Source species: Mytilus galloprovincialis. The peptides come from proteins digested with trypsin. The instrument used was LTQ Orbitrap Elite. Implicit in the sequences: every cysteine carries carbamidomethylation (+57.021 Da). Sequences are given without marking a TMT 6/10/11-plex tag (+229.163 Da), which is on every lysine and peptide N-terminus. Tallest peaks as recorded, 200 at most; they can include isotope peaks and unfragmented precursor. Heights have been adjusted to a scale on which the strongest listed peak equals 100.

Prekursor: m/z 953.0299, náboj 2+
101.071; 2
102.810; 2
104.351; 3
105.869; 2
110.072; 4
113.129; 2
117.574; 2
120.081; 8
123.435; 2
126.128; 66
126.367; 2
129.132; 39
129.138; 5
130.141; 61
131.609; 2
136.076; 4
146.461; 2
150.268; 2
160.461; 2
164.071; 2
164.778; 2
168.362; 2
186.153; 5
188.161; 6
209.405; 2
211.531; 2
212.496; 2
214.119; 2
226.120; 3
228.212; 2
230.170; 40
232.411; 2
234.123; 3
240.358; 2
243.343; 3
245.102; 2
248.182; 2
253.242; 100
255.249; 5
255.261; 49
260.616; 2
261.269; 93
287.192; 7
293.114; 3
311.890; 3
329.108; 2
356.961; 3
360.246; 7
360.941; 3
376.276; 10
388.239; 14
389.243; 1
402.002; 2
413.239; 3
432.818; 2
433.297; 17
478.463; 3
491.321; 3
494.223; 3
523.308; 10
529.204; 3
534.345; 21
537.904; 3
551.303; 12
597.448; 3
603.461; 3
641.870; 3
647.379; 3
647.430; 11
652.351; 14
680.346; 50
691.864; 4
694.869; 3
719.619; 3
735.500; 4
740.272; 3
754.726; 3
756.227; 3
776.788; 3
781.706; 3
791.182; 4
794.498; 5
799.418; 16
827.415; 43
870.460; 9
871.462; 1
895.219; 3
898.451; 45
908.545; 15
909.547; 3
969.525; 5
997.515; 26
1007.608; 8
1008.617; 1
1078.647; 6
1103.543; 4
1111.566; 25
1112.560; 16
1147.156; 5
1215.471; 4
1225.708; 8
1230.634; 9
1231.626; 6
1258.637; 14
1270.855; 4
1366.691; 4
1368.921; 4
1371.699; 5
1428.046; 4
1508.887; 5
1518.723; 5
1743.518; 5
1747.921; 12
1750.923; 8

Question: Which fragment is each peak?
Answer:
376.276	y(1)
433.297	y(2)
534.345	y(3)
647.430	y(4)
794.498	y(5)
908.545	y(6)
1007.608	y(7)
1078.647	y(8)
1225.708	y(9)
287.192	b(1)
388.239	b(2)
551.303	b(3)
680.346	b(4)
827.415	b(5)
898.451	b(6)
997.515	b(7)
1111.566	b(8)
1258.637	b(9)
360.246	a(2)
523.308	a(3)
652.351	a(4)
799.418	a(5)
870.460	a(6)
969.525	a(7)
1230.634	a(9)
120.081	imm(F)
136.076	imm(Y)
230.170	intact tag
126.128	reporter
129.132	reporter
129.138	reporter
130.141	reporter
389.243	b(2) iso1
871.462	a(6) iso1
909.547	y(6) iso1
1008.617	y(7) iso1
1112.560	b(8) iso1

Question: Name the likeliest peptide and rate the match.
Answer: GTYEFAVNFITGK, probability 0.99

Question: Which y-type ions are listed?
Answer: y1, y2, y3, y4, y5, y6, y7, y8 and y9.

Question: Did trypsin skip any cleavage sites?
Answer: Zero.

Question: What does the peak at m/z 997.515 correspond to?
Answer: The signal at m/z 997.515 corresponds to b(7), namely the first 7 residues (GTYEFAV), charge 1+.